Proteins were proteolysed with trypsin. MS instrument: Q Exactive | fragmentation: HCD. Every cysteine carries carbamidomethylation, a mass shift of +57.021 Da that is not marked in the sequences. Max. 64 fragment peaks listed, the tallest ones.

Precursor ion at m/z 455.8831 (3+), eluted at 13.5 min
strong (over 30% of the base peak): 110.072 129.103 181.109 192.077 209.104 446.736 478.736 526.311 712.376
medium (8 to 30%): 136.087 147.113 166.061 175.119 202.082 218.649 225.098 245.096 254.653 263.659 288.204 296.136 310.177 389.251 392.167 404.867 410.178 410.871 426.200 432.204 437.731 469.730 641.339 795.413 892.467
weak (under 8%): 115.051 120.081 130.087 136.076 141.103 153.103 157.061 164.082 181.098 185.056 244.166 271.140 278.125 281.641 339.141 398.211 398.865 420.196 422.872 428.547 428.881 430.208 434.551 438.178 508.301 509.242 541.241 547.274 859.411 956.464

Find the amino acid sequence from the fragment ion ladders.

In neutral form, the 3+ precursor at m/z 455.8831 has a mass of 1364.627 Da.

y ladder, starting at 19.018 for water plus a proton, read from the C-terminus:
y1 175.119: +156.101 = R
y2 288.204: +113.085 = L/I
y3 389.251: +101.047 = T
y4 526.311: +137.060 = H
y5 641.339: +115.028 = D
y6 712.376: +71.037 = A
y7 859.411: +147.035 = M(+15.99)
y8 956.464: +97.053 = P
Beyond the last y ion, up to the whole peptide (MH+): 409.17 = a gap (residues unknown)

b ions, from the N-terminus, starting at a proton (1.007):
b2 209.104: +208.097 = possibly A + H
b3 296.136: +87.032 = S
b4 410.178: +114.042 = N

Putting the steps together: <gap 208.097>SNPM[+15.9949]ADHTLR. This is not a full sequence. Mass does not tell L from I, so L stands for either.

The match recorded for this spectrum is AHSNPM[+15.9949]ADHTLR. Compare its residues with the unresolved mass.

AH accounts for the 208.097 gap (calc. 208.096).
Total: 1364.626 Da calculated, 1364.627 Da from the precursor.

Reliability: 99%
What each peak is:
Imm-H: 110.072
y1: 175.119
a2: 181.109
internal SN: 202.082
b2: 209.104
internal HS: 225.098
internal PM[+15.9949]: 245.096
y4-18^2: 254.653
y4^2: 263.659
b3-18: 278.125
y2: 288.204
b3: 296.136
internal HSN: 339.141
y3: 389.251
b4-18: 392.167
y7-64^2: 398.211
b4: 410.178
y7^2: 430.208
y11^3: 432.204
precursor-64^3: 434.551
y8-64^2: 446.736
y8-18^2: 469.730
y8^2: 478.736
y4-18: 508.301
y4: 526.311
y5: 641.339
y6: 712.376
y7-64: 795.413
y7: 859.411
y8-64: 892.467
y8: 956.464